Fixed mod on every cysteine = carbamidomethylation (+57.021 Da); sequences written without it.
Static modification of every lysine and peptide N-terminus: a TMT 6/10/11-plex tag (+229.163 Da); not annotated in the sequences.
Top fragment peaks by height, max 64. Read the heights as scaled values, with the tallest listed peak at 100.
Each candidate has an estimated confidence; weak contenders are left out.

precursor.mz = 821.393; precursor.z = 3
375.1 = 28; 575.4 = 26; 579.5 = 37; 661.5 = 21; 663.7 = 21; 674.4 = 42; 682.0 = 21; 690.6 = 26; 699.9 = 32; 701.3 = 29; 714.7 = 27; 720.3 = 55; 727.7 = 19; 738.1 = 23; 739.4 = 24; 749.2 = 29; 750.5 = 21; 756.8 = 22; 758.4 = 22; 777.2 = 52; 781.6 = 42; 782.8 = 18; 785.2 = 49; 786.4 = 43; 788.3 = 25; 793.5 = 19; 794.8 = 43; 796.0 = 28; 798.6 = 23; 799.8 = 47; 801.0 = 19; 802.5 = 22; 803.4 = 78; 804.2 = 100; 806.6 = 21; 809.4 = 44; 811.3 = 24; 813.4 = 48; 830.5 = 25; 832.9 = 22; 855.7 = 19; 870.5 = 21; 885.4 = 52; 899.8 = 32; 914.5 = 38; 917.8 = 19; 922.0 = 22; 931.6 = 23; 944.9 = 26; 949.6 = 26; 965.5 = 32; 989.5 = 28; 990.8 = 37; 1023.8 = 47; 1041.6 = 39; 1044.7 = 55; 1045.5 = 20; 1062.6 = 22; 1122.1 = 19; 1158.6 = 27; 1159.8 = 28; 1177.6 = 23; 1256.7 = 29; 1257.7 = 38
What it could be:
- SPECLDLLVDCGAEVEAAER (prob. 0.90)
Chemical formula: C99[13C]4H169N26[15N]O38S2
Monoisotopic mass: 2461.1668 Da
Matched intensity: 18%
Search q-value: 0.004
Source protein: Nuclear factor NF-kappa-B p100 subunit (Nfkb2, A0A8I6G6F3)
Assignments: 375.1 [y3], 575.4 [y5], 674.4 [y6], 794.8 [b12 2+], 803.4 [y7], 830.5 [b13 2+], 931.6 [y9 or b6], 944.9 [b15 2+], 1044.7 [b17 2+ or b7], 1256.7 [b9]

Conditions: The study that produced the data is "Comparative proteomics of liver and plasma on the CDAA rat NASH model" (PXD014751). The sample originates from Rattus norvegicus. Digestion was done with trypsin. MS2 spectra: CID, acquired on Orbitrap Fusion Lumos. MS2 resolution: low (0.5 m/z tolerance).